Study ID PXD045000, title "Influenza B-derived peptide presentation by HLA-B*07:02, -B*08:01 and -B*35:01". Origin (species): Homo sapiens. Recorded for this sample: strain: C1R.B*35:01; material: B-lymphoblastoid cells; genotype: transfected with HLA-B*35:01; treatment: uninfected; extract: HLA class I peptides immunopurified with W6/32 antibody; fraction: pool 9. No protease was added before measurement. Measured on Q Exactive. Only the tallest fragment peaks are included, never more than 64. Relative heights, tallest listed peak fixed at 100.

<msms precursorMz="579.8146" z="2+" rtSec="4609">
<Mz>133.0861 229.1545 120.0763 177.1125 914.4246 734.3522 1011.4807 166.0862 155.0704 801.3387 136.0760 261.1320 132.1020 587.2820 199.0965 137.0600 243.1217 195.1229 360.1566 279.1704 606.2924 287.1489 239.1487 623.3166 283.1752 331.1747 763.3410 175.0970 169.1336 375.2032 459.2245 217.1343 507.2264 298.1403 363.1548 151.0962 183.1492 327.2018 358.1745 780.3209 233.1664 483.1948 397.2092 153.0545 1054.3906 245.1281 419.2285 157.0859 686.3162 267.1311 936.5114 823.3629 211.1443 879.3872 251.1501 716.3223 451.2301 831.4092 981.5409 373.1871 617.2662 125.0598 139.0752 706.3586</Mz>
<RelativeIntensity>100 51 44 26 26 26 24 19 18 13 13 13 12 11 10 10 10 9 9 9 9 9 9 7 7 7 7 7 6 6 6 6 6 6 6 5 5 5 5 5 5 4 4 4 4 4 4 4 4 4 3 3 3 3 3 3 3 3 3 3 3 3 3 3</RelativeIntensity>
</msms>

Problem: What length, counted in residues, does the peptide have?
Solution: 10 residues long.

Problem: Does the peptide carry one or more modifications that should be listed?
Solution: No, none to report.

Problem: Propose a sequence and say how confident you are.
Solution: FPFDVQPVPL (99%)

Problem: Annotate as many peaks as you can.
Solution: 132.10 y1, 211.14 y2-H2O, 217.13 a2, 229.15 y2, 245.13 b2, 507.23 b4, 606.29 b5, 706.36 a6, 734.35 b6, 831.41 b7

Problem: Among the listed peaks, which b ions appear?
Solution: b2, b4, b5, b6 and b7.